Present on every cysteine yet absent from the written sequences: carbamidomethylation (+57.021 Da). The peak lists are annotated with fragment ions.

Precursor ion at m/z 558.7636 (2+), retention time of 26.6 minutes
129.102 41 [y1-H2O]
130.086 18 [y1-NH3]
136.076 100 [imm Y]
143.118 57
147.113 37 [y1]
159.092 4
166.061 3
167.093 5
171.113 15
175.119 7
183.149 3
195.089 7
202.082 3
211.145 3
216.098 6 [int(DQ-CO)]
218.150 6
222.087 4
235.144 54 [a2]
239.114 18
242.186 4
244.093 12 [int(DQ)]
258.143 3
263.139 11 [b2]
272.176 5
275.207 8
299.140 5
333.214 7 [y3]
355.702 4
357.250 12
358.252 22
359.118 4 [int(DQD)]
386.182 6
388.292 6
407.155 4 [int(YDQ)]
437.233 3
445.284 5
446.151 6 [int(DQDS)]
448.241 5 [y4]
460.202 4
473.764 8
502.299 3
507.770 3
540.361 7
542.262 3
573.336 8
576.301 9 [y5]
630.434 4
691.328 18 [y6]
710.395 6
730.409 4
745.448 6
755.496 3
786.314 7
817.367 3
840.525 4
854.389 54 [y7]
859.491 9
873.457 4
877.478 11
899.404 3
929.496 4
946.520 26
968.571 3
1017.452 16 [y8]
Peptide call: VYYDQDSVK, 0.99
Modifications: none; Precursor error: -0.8 ppm; Bonds covered: 7 of 8; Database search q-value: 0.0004; Protein match: Uncharacterized protein (Ferpe_0022, H9U9J2); Position in protein: 637-645; Species: Fervidobacterium pennivorans; Order not fixed by the main ion series: S7-V8

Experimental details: Sampled organism(s): Fervidobacterium pennivorans DSM 9078. Experimental condition: strain: DSM 9078; genome: CP003260. The protease used was trypsin. Spectrometer: Orbitrap Exploris 480.